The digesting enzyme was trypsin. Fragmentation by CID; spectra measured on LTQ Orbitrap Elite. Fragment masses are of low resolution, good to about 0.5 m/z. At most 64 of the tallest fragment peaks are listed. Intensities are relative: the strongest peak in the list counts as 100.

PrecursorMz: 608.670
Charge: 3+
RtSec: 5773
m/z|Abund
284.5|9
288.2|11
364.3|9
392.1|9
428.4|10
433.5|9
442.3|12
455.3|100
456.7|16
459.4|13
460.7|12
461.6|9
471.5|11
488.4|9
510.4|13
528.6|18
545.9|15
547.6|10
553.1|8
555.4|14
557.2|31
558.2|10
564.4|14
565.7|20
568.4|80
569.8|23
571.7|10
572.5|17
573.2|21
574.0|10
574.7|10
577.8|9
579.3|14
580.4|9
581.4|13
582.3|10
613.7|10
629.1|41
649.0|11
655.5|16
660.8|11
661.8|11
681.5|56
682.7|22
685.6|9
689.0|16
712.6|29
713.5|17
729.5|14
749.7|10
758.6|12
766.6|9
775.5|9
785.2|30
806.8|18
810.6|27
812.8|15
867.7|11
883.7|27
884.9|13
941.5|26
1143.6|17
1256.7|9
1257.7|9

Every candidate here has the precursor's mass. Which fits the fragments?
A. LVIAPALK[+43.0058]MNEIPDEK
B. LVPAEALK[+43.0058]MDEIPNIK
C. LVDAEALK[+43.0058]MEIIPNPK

Option: C; peptide: LVDAEALK[+43.0058]MEIIPNPK. Counting the matched b and y ions gives 6 for A, 7 for B and 20 for C.

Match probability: 0.90
Peak labels: b8++ (442.3) | y4 (455.3) | y8++ (471.5) | b5-H2O (510.4) | y9++ (557.2) | y5 (568.4) | b10++ (572.5) | b6-H2O (581.4) | y10++ (613.7) | b11++ (629.1) | y11++ (649.0) | y6 (681.5) | y6 iso1 (682.7) | b12++ (685.6) | b7 (712.6) | y14++ (806.8) | y7 (810.6) | b8 (883.7) | y8 (941.5) | b10 (1143.6) | b11 (1256.7) | b11 iso1 (1257.7)